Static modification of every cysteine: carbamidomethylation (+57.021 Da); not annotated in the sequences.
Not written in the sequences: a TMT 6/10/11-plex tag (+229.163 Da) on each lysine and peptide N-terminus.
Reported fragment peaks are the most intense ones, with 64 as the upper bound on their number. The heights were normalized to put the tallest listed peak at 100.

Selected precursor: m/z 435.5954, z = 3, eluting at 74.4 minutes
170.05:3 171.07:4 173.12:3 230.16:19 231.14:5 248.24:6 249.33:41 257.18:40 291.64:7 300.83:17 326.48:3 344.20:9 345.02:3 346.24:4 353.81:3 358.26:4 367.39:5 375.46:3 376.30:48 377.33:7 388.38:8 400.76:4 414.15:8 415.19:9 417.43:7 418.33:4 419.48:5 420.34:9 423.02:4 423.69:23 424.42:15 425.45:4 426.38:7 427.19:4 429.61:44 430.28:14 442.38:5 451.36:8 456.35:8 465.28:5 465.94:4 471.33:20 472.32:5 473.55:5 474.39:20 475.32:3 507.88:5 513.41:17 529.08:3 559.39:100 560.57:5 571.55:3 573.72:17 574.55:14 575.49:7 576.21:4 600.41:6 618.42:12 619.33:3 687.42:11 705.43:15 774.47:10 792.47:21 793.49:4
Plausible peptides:
* QLFSSHK [99%]
PTMs: only the fixed ones; Mass error: -0.8 ppm; Intensity explained: 44%; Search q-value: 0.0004; Protein's organism: Homo sapiens; Measured neutral mass: 1303.764 Da; Residues the ladder does not order: none
Fragment matches: 230.16 [y4+++], 257.18 [y2++], 300.83 [y3++], 344.20 [y4++ or b4-H2O++], 376.30 [y1], 377.33 [y1 M+1], 429.61 [p-H2O+++], 456.35 [b6-H2O++], 471.33 [b2], 472.32 [b2 M+1], 474.39 [y6++], 513.41 [y2], 618.42 [b3], 619.33 [b3 M+1], 687.42 [y4], 705.43 [b4], 774.47 [b5-H2O], 792.47 [b5], 793.49 [b5 M+1]

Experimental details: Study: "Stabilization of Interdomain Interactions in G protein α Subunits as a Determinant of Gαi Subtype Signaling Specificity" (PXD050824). Source organism: Homo sapiens. Proximity-labeling proteomics compared the interaction partners of the closely related G protein subunits Gαi1 and Gαi2 to explain why Gαi1 engages targets such as PDZ-RhoGEF more strongly. Labeled proteins were digested on bead, multiplexed with TMT 11-plex and fractionated, so each run mixes all conditions. Digestion enzyme: trypsin. Tandem mass spectra were obtained on Orbitrap Fusion by means of CID fragmentation. Expect fragment mass errors of up to 0.5 m/z.